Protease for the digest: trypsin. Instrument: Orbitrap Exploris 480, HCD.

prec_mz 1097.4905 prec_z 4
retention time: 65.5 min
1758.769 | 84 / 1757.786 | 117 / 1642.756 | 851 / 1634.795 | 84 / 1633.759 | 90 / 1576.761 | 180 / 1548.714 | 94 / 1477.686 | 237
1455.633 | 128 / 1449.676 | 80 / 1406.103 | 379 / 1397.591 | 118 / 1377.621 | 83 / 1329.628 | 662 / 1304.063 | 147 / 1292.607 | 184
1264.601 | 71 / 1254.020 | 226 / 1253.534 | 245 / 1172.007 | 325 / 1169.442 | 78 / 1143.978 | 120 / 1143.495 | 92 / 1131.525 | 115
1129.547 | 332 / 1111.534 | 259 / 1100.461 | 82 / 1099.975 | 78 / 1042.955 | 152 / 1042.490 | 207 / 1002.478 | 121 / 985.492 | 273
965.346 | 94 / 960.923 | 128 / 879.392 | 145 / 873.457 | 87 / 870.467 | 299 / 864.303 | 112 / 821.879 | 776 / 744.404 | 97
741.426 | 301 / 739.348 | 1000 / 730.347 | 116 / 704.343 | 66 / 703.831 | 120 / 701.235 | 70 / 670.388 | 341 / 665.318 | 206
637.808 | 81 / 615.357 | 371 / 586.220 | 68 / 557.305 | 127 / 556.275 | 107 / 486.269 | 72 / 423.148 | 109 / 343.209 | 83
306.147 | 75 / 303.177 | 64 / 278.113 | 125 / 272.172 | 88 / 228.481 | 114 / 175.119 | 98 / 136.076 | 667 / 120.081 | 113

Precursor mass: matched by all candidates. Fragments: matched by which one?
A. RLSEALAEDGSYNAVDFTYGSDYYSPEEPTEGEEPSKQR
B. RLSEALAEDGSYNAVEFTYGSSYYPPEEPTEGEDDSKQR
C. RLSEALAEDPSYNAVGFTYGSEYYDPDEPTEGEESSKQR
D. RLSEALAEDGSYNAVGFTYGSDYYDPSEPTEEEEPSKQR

Answer: D
Matched fragment ions of the b and y series: 20 for A, 16 for B, 8 for C and 33 for D.

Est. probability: 99%
Ions assigned: 120.081: immonium F | 136.076: immonium Y | 175.119: y1 | 278.113: internal YN | 303.177: y2 | 306.147: internal GFT | 423.148: internal DGSY | 486.269: b4 | 556.275: b11-H2O++ | 557.305: b5 | 615.357: y5 | 637.808: b12-H2O++ | 665.318: y11++ | 670.388: b6 | 703.831: b13++ | 730.347: b14-H2O++ | 739.348: b14++ | 741.426: b7 | 744.404: y6 | 821.879: y14++ | 870.467: b8 | 879.392: y15++ | 960.923: y16++ | 985.492: b9 | 1002.478: y8 | 1042.490: b20-H2O++ | 1099.975: y18++ | 1111.534: b11-H2O | 1129.547: b11 | 1131.525: y9 | 1143.495: y19++ | 1172.007: y20++ | 1253.534: y21++ | 1292.607: b12 | 1304.063: y22++ | 1329.628: y11 | 1397.591: y24-NH3++ | 1406.103: y24++ | 1455.633: y25++ | 1477.686: b14 | 1576.761: b15 | 1633.759: b16 | 1642.756: y14 | 1757.786: y15